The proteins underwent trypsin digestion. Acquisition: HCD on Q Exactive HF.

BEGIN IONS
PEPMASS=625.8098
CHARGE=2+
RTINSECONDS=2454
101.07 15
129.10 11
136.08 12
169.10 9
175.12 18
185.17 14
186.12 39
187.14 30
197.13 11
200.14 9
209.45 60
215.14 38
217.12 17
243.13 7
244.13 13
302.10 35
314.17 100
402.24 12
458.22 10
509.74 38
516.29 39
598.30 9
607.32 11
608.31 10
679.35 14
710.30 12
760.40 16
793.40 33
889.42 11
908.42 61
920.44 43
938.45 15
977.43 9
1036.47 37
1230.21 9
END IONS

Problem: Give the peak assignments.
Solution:
y(1): 175.12
y(3): 402.24
y(4): 516.29
y(5): 679.35
y(6): 793.40
y(7): 908.42
y(8): 1036.47
b(2): 215.14
b(4): 458.22
y(8)-18^2: 509.74
b(2)-18: 197.13
a(2): 187.14
imm. Q: 101.07
imm. Y: 136.08

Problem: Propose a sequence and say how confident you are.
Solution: LTQDNYNNLR
Estimated probability: 99%

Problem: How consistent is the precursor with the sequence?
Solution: theoretical_mz=625.8098; error=-0.1 ppm.

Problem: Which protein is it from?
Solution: Cell division protein FtsZ (ftsZ, A0A3Q8C9U5, Liquorilactobacillus hordei), residues 329 to 338.

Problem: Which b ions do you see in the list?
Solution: b2 and b4.